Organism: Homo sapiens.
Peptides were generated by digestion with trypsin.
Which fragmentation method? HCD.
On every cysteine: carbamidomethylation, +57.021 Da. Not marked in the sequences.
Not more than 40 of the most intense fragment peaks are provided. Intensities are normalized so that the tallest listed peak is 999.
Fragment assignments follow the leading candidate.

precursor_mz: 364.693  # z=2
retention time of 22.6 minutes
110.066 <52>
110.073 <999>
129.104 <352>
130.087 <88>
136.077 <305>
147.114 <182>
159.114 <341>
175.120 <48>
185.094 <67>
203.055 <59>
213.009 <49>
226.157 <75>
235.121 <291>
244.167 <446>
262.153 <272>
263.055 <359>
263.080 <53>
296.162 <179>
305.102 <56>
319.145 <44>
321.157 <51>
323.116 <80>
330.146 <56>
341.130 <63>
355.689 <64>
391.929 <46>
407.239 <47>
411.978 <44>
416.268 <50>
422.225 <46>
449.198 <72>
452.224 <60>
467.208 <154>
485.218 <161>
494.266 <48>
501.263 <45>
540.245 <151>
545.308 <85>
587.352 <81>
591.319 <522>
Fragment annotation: 147.114 y1 +K; 244.167 y2 +P; 407.239 y3 +Y; 494.266 y4 +S; 591.319 y5 +P; 296.162 y5²⁺; 235.121 b2 +HP; 485.218 b4 +SY; 129.104 y1-H2O; 130.087 y1-NH3; 226.157 y2-H2O; 467.208 b4-H2O; 355.689 prec-H2O²⁺; 185.094 internal PS; 110.073 immonium H; 136.077 immonium Y
Best hit: HPSYPK - good
Modifications: none | Formula: C34H49N9O9 | Theoretical neutral mass: 727.3653 Da | Matched intensity: 64% | Cleavages seen: 5 of 5 | Species: Homo sapiens | Precursor neutral mass: 727.371 Da | Order not shown by the fragments: none